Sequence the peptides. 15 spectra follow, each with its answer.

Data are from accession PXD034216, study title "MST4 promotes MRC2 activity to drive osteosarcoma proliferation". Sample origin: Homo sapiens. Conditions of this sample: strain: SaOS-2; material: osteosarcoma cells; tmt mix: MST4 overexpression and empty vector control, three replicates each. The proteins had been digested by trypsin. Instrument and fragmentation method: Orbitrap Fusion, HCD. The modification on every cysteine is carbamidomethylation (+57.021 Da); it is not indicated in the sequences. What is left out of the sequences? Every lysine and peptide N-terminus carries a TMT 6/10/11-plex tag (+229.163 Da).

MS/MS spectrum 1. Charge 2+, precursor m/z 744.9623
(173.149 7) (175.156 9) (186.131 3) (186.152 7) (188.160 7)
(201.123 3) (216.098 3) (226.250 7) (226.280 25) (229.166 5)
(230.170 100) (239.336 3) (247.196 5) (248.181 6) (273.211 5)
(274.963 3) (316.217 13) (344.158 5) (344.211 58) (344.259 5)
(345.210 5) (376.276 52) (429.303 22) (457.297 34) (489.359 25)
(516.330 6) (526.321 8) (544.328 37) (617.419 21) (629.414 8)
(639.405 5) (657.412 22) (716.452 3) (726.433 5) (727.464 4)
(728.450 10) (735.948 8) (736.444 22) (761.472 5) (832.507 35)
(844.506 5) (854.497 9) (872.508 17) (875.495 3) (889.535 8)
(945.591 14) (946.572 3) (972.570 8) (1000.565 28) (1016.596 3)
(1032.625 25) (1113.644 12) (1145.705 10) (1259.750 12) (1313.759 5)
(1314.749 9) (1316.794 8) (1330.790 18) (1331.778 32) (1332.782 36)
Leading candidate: NLSLSQQLK - almost certain, 99%
Calculated mass: 1487.9077 Da; Precursor error: +1.6 ppm; Bond coverage: 7 of 8; Species: Homo sapiens; Precursor neutral mass: 1487.910 Da
Fragment annotation: 376.276: y1, 489.359: y2, 617.419: y3, 832.507: y5, 945.591: y6, 1032.625: y7, 1145.705: y8, 344.211: b1, 457.297: b2, 544.328: b3, 657.412: b4, 872.508: b6, 1000.565: b7, 1113.644: b8, 727.464: y4-H2O, 728.450: y4-NH3, 526.321: b3-H2O, 639.405: b4-H2O, 726.433: b5-H2O, 854.497: b6-H2O, 316.217: a1, 429.303: a2, 516.330: a3, 629.414: a4, 844.506: a6, 972.570: a7, 735.948: parent-H2O^2+, 736.444: parent-NH3^2+, 201.123: internal-LS, 216.098: internal-SQ, 344.158: internal-SQQ, 230.170: tag ion

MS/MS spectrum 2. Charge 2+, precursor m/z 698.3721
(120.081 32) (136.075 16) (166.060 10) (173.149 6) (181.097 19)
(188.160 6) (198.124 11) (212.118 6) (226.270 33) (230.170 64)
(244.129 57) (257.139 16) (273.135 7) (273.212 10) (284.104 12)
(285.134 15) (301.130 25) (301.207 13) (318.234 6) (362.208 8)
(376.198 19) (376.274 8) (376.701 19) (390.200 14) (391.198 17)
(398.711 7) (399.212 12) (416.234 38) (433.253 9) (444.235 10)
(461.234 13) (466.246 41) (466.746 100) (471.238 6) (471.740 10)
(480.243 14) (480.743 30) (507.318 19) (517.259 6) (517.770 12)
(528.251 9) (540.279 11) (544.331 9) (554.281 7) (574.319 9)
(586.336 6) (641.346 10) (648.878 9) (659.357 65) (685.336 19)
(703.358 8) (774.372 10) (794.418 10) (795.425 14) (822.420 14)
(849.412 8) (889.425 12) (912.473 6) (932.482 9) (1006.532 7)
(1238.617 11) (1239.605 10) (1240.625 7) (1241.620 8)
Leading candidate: CAIEADMK - highly likely, 90%
Calculated mass: 1394.7304 Da; Precursor error: -0.5 ppm; Bond coverage: 6 of 7; Precursor neutral mass: 1394.730 Da
Fragment annotation: 376.274: y1, 507.318: y2, 822.420: y5, 1006.532: y7, 390.200: b1, 461.234: b2, 574.319: b3, 703.358: b4, 889.425: b6, 362.208: a1, 230.170: tag ion

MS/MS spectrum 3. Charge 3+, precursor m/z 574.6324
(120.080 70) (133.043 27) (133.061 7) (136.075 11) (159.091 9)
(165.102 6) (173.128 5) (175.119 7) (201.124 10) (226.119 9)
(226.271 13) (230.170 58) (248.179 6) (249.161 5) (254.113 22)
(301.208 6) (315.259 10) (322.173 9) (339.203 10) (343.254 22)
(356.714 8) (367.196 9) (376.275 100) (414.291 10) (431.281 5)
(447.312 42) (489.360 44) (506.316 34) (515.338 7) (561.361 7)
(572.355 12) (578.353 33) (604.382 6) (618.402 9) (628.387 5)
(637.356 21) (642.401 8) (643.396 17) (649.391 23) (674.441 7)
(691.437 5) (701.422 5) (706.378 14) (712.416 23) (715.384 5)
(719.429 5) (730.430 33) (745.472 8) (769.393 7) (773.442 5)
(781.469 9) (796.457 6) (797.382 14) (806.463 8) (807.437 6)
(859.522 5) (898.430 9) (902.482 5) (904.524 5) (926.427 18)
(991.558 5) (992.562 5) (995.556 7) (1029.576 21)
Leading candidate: LYMCEFCLK - almost certain, 99%
Calculated mass: 1720.8756 Da; Precursor error: -0.2 ppm; Bond coverage: 8 of 8; Species: Homo sapiens; Precursor neutral mass: 1720.875 Da
Fragment annotation: 376.275: y1, 489.360: y2, 649.391: y3, 796.457: y4, 343.254: b1, 506.316: b2, 637.356: b3, 797.382: b4, 926.427: b5, 315.259: a1, 769.393: a4, 898.430: a5, 120.080: Imm-F, 133.043: Imm-C(cam), 136.075: Imm-Y, 230.170: tag ion

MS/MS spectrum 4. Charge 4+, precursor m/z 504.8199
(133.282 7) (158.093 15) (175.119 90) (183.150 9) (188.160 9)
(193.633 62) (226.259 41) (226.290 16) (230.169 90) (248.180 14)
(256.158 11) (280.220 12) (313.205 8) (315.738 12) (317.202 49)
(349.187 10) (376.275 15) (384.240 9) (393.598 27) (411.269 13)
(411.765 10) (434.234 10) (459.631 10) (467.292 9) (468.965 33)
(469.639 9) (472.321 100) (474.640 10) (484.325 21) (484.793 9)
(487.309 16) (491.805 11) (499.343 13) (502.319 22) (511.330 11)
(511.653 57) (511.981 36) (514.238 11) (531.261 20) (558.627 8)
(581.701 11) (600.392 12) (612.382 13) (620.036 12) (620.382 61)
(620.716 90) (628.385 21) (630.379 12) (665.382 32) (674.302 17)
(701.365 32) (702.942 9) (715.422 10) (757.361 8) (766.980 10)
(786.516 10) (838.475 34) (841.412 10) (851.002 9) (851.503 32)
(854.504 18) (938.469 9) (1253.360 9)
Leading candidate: KAYKPEQPLVR - almost certain, 98%
Calculated mass: 2015.2500 Da; Precursor error: +0.2 ppm; Bond coverage: 7 of 10; Species: Homo sapiens; Precursor neutral mass: 2015.250 Da
Fragment annotation: 175.119: y1, 484.325: y4, 612.382: y5, 838.475: y7, 715.422: y10^2+, 411.269: b3^2+, 393.598: b4^3+, 702.942: b6^2+, 468.965: b6^3+, 766.980: b7^2+, 511.653: b7^3+, 581.701: b9^3+, 158.093: y1-NH3, 467.292: y4-NH3, 230.169: tag ion

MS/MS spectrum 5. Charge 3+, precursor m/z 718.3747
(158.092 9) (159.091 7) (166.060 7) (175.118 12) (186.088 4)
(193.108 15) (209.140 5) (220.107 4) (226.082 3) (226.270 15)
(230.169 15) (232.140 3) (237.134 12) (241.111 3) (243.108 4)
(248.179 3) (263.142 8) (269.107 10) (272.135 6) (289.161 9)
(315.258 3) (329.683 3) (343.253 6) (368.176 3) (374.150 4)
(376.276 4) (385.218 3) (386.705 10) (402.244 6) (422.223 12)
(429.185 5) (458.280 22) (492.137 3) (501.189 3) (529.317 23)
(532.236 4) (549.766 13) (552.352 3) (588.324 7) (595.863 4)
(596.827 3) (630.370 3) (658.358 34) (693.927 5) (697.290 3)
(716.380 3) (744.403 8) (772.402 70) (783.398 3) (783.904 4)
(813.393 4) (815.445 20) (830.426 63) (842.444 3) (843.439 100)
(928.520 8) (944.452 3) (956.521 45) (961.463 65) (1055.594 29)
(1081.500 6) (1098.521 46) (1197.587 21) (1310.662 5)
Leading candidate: LDAENAIVHMGGQWLGGR - almost certain, 99%
Calculated mass: 2152.1050 Da; Precursor error: -1.3 ppm; Bond coverage: 16 of 17; Species: Homo sapiens; Precursor neutral mass: 2152.102 Da
Fragment annotation: 175.118: y1, 232.140: y2, 289.161: y3, 402.244: y4, 588.324: y5, 716.380: y6, 830.426: y8, 961.463: y9, 1098.521: y10, 549.766: y10^2+, 1197.587: y11, 1310.662: y12, 343.253: b1, 458.280: b2, 529.317: b3, 658.358: b4, 772.402: b5, 843.439: b6, 956.521: b7, 1055.594: b8, 596.827: b9^2+, 783.398: b13^2+, 158.092: y1-NH3, 272.135: y3-NH3, 385.218: y4-NH3, 813.393: y8-NH3, 1081.500: y10-NH3, 315.258: a1, 744.403: a5, 815.445: a6, 928.520: a7, 186.088: internal-NA, 209.140: internal-VH-CO, 237.134: internal-VH, 241.111: internal-HM-CO, 243.108: internal-GGQ, 269.107: internal-HM, 368.176: internal-VHM, 374.150: internal-MGGQ, 429.185: internal-GGQW, 159.091: Imm-W, 230.169: tag ion, 783.904: b13^2+ 13C

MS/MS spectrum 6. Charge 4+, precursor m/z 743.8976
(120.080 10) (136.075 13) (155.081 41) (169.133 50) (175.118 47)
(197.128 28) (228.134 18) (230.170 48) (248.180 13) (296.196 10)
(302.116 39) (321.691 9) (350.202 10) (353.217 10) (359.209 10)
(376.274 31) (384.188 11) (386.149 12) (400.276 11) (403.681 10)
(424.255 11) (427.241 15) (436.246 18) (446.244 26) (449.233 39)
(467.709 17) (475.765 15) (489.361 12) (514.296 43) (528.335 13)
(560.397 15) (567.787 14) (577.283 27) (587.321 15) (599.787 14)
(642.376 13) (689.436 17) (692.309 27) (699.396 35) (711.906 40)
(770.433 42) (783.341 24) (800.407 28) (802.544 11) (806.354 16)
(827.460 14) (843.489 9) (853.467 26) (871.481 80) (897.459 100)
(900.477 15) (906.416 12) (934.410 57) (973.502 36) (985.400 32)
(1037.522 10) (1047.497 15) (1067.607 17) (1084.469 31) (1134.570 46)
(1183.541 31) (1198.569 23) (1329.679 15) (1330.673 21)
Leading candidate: AVQGGGATPVVGAVQGPVPGM[+15.9949]PPMTQAPR - highly likely, 90%
Calculated mass: 2971.5575 Da; Precursor error: +1.3 ppm; Bond coverage: 11 of 28; Species: Homo sapiens; Precursor neutral mass: 2971.561 Da
Fragment annotation: 175.118: y1, 800.407: y7, 897.459: y8, 449.233: y8^2+, 1198.569: y11, 599.787: y11^2+, 400.276: b2, 528.335: b3, 642.376: b5, 699.396: b6, 770.433: b7, 871.481: b8, 1067.607: b10, 1037.522: y10-CH4SO, 1134.570: y11-CH4SO, 567.787: y11-CH4SO^2+, 853.467: b8-H2O, 843.489: a8, 228.134: internal-VGA, 296.196: internal-PVV, 302.116: internal-PGM[+15.9949], 353.217: internal-PVVG, 424.255: internal-PVVGA, 230.170: tag ion

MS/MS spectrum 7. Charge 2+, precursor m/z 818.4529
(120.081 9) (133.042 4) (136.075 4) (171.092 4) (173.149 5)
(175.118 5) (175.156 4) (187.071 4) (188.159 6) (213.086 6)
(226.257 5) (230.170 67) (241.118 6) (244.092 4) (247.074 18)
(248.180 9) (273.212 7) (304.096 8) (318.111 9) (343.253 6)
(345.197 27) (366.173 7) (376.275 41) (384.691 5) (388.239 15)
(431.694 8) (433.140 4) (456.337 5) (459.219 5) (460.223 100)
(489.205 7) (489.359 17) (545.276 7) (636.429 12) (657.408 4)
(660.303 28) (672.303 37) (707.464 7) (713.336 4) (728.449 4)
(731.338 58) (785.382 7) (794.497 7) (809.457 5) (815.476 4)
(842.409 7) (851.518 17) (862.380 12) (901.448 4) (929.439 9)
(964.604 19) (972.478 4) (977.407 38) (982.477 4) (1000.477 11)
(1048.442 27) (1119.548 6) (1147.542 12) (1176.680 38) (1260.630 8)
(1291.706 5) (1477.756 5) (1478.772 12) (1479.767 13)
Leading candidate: DDPDLGSAFLK - almost certain, 99%
Calculated mass: 1634.8921 Da; Precursor error: -0.5 ppm; Bond coverage: 9 of 10; Species: Homo sapiens; Precursor neutral mass: 1634.891 Da
Fragment annotation: 376.275: y1, 489.359: y2, 636.429: y3, 707.464: y4, 794.497: y5, 851.518: y6, 964.604: y7, 1176.680: y9, 1291.706: y10, 345.197: b1, 460.223: b2, 672.303: b4, 785.382: b5, 842.409: b6, 929.439: b7, 1000.477: b8, 1147.542: b9, 1260.630: b10, 901.448: a7, 972.478: a8, 1119.548: a9, 213.086: internal-DP, 120.081: Imm-F, 230.170: tag ion

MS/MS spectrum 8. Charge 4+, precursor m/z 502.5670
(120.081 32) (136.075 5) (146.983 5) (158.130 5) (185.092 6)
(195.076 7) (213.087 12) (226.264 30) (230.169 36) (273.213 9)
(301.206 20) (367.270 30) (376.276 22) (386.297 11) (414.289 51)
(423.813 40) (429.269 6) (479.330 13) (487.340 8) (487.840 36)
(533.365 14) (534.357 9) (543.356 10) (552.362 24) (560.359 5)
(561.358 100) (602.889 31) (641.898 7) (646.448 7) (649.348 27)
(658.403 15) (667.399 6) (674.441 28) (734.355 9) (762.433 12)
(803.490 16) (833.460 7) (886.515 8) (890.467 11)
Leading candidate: ALFLETEQLKK - almost certain, 99%
Calculated mass: 2006.2384 Da; Precursor error: +0.2 ppm; Bond coverage: 10 of 10; Species: Homo sapiens; Precursor neutral mass: 2006.239 Da
Fragment annotation: 376.276: y1, 367.270: y2^2+, 423.813: y3^2+, 487.840: y4^2+, 552.362: y5^2+, 602.889: y6^2+, 667.399: y7^2+, 301.206: b1, 414.289: b2, 561.358: b3, 674.441: b4, 803.490: b5, 479.330: y4-NH3^2+, 658.403: y7-H2O^2+, 543.356: b3-H2O, 886.515: b6-H2O, 273.213: a1, 386.297: a2, 533.365: a3, 646.448: a4, 120.081: Imm-F, 230.169: tag ion

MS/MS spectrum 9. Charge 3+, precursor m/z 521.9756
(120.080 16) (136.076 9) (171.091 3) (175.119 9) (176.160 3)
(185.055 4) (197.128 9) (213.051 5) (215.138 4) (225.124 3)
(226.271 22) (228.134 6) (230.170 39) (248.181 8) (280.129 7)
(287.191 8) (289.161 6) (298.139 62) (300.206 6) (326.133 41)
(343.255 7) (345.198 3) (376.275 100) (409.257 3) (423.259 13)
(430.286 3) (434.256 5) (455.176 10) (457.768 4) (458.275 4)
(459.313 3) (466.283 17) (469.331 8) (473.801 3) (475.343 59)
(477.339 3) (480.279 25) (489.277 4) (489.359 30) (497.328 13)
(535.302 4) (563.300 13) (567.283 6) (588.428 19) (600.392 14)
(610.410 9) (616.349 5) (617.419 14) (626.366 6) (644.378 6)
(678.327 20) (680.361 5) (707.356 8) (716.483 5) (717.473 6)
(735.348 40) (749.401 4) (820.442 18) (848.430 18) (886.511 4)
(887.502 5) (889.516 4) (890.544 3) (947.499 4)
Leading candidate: GFEDGIVQLK - almost certain, 99%
Calculated mass: 1562.9074 Da; Precursor error: -1.5 ppm; Bond coverage: 9 of 9; Species: Homo sapiens; Precursor neutral mass: 1562.905 Da
Fragment annotation: 376.275: y1, 489.359: y2, 617.419: y3, 716.483: y4, 287.191: b1, 434.256: b2, 563.300: b3, 678.327: b4, 735.348: b5, 848.430: b6, 947.499: b7, 600.392: y3-NH3, 535.302: a3, 707.356: a5, 820.442: a6, 120.080: Imm-F, 230.170: tag ion

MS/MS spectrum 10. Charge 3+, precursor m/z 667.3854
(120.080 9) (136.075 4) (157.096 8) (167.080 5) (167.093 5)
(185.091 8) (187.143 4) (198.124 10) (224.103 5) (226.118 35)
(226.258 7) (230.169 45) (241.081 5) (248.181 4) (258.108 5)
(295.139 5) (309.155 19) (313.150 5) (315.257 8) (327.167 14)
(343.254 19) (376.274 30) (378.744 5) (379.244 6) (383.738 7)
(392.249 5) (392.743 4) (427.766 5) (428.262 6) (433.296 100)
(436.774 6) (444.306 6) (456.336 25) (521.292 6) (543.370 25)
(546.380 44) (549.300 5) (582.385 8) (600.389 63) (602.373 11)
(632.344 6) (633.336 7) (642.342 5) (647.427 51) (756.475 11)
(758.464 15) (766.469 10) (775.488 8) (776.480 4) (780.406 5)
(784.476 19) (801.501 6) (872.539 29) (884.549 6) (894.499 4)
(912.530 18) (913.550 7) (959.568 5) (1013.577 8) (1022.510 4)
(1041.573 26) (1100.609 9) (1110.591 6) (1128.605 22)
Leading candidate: LLSGPSQESPQTLGK - almost certain, 99%
Calculated mass: 1999.1356 Da; Precursor error: -0.6 ppm; Bond coverage: 13 of 14; Species: Homo sapiens; Precursor neutral mass: 1999.134 Da
Fragment annotation: 376.274: y1, 433.296: y2, 546.380: y3, 647.427: y4, 775.488: y5, 872.539: y6, 436.774: y6^2+, 959.568: y7, 343.254: b1, 456.336: b2, 543.370: b3, 600.389: b4, 784.476: b6, 912.530: b7, 1041.573: b8, 1128.605: b9, 758.464: y5-NH3, 379.244: y5-H2O^2+, 427.766: y6-H2O^2+, 428.262: y6-NH3^2+, 582.385: b4-H2O, 766.469: b6-H2O, 1110.591: b9-H2O, 315.257: a1, 756.475: a6, 1013.577: a8, 1100.609: a9, 157.096: internal-PS-CO, 167.080: internal-PS-H2O, 185.091: internal-PS, 198.124: internal-PQ-CO, 226.118: internal-PQ, 258.108: internal-QE, 295.139: internal-PSQ-H2O, 309.155: internal-PQT-H2O, 313.150: internal-PSQ, 327.167: internal-PQT, 230.169: tag ion

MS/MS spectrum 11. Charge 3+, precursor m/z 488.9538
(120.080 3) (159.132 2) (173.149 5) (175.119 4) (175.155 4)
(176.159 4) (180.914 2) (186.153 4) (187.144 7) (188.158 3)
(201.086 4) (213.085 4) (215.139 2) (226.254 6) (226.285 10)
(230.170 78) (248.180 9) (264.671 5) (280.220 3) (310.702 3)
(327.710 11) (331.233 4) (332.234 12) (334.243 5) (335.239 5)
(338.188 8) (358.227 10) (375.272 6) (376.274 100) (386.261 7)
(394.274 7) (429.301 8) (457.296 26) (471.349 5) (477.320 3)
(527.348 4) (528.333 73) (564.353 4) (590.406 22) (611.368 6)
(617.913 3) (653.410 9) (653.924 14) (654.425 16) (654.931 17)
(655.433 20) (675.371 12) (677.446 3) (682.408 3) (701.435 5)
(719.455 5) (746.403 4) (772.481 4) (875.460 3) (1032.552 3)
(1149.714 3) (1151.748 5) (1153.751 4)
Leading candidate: GAVAM[+15.9949]AETLK - almost certain, 99%
Calculated mass: 1463.8423 Da; Precursor error: -1.9 ppm; Bond coverage: 7 of 9; Species: Homo sapiens; Precursor neutral mass: 1463.840 Da
Fragment annotation: 376.274: y1, 590.406: y3, 719.455: y4, 358.227: b2, 457.296: b3, 528.333: b4, 675.371: b5, 746.403: b6, 471.349: y2-H2O, 701.435: y4-H2O, 772.481: y5-H2O, 611.368: b5-CH4SO, 682.408: b6-CH4SO, 429.301: a3, 187.144: internal-TL-CO, 201.086: internal-AE, 215.139: internal-TL, 230.170: tag ion

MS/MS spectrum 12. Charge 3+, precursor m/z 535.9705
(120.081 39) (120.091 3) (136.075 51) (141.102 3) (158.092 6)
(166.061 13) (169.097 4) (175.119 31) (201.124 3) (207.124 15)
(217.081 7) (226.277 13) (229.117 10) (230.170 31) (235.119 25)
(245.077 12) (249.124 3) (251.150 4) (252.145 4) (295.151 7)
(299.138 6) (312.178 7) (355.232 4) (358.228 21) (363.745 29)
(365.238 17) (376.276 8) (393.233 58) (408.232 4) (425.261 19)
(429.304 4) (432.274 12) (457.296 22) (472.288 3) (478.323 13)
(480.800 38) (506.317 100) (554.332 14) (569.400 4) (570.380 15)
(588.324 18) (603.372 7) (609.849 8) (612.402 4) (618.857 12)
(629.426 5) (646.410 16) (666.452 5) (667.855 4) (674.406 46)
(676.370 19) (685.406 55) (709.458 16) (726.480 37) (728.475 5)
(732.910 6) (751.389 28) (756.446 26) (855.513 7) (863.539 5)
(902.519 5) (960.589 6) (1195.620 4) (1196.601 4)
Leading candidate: QVLDAVYYLHR - almost certain, 99%
Calculated mass: 1604.8878 Da; Precursor error: +1.2 ppm; Bond coverage: 10 of 10; Species: Homo sapiens; Precursor neutral mass: 1604.890 Da
Fragment annotation: 175.119: y1, 312.178: y2, 425.261: y3, 588.324: y4, 751.389: y5, 358.228: b1, 457.296: b2, 570.380: b3, 685.406: b4, 756.446: b5, 855.513: b6, 158.092: y1-NH3, 295.151: y2-NH3, 408.232: y3-NH3, 429.304: a2, 136.075: Imm-Y, 230.170: tag ion

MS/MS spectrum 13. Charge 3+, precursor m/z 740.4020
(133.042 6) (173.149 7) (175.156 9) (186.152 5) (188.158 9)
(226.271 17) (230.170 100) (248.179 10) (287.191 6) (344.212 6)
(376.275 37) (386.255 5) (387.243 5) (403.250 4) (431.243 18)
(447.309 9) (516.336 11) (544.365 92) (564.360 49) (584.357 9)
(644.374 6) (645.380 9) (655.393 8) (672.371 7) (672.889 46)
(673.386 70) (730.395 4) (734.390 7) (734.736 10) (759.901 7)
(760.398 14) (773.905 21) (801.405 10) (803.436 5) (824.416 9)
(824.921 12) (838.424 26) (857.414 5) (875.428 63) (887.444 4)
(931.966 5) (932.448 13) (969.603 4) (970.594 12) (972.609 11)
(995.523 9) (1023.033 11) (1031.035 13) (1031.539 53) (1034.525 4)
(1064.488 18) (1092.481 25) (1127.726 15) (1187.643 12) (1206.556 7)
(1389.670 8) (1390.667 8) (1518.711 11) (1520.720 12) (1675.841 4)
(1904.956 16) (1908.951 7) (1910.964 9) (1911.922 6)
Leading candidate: GGSLESDGCPKEPAK - almost certain, 99%
Calculated mass: 2218.1872 Da; Precursor error: -1.4 ppm; Bond coverage: 11 of 14; Species: Homo sapiens; Precursor neutral mass: 2218.184 Da
Fragment annotation: 376.275: y1, 447.309: y2, 544.365: y3, 1127.726: y6, 564.360: y6^2+, 644.374: y7^2+, 672.889: y8^2+, 730.395: y9^2+, 287.191: b1, 344.212: b2, 431.243: b3, 760.398: b6, 875.428: b7, 932.448: b8, 1092.481: b9, 773.905: b11^2+, 1675.841: b12, 838.424: b12^2+, 655.393: y4-H2O, 857.414: b7-H2O, 403.250: a3, 1064.488: a9, 734.390: parent-H2O^3+, 734.736: parent-NH3^3+, 584.357: internal-PKE, 672.371: internal-GCPK, 133.042: Imm-C(cam), 230.170: tag ion, 673.386: y8^2+ 13C

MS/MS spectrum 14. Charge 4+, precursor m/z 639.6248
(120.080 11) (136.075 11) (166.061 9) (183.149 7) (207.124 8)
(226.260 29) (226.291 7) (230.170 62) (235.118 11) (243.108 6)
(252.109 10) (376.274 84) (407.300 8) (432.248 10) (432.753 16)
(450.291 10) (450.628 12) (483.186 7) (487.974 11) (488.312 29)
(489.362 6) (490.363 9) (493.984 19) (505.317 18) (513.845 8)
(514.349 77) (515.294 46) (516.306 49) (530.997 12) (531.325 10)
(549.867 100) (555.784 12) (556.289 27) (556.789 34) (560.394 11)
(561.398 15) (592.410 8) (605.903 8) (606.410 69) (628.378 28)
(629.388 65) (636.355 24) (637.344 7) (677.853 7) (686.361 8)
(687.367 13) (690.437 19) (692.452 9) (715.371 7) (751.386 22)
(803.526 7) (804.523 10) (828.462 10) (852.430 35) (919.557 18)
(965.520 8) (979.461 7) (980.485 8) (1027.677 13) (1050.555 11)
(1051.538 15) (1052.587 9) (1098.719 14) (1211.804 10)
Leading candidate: KLLVDAIHNQLTDMEK - almost certain, 99%
Calculated mass: 2554.4761 Da; Precursor error: -2.4 ppm; Bond coverage: 12 of 15; Species: Homo sapiens; Precursor neutral mass: 2554.470 Da
Fragment annotation: 376.274: y1, 505.317: y2, 636.355: y3, 751.386: y4, 852.430: y5, 965.520: y6, 407.300: b3^2+, 1027.677: b5, 514.349: b5^2+, 1098.719: b6, 549.867: b6^2+, 1211.804: b7, 606.410: b7^2+, 450.291: b8^3+, 488.312: b9^3+, 530.997: b10^3+, 243.108: internal-NQ, 252.109: internal-HN, 230.170: tag ion, 450.628: b8^3+ 13C

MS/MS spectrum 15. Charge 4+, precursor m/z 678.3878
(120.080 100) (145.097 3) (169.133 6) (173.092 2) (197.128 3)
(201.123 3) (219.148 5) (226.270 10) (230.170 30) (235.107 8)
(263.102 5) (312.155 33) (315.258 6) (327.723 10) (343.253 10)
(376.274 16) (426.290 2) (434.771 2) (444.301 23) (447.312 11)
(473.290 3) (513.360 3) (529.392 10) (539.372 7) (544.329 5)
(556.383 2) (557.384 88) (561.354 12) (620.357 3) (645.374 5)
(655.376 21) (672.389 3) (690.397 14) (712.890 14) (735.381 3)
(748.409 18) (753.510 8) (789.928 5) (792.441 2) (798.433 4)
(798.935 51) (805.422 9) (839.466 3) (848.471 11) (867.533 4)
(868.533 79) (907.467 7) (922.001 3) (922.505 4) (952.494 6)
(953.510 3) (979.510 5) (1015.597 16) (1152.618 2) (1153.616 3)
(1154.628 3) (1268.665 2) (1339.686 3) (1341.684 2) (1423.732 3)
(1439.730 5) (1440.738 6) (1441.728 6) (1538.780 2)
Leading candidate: ITLPVDFVTADKFDENAK - almost certain, 99%
Calculated mass: 2709.5198 Da; Precursor error: +0.9 ppm; Bond coverage: 16 of 17; Species: Homo sapiens; Precursor neutral mass: 2709.522 Da
Fragment annotation: 376.274: y1, 447.312: y2, 561.354: y3, 690.397: y4, 805.422: y5, 952.494: y6, 655.376: y7^2+, 712.890: y8^2+, 748.409: y9^2+, 798.935: y10^2+, 848.471: y11^2+, 922.001: y12^2+, 979.510: y13^2+, 343.253: b1, 444.301: b2, 557.384: b3, 753.510: b5, 868.533: b6, 1015.597: b7, 544.329: y3-NH3, 672.389: y4-H2O, 789.928: y10-H2O^2+, 839.466: y11-H2O^2+, 426.290: b2-H2O, 539.372: b3-H2O, 315.258: a1, 529.392: a3, 145.097: internal-TA-CO, 169.133: internal-PV-CO, 173.092: internal-TA, 197.128: internal-PV, 201.123: internal-VT, 235.107: internal-DF-CO, 263.102: internal-DF, 312.155: internal-PVD, 473.290: internal-DK, 620.357: internal-DKF, 645.374: internal-TADK, 735.381: internal-DKFD, 120.080: Imm-F, 230.170: tag ion, 922.505: y12^2+ 13C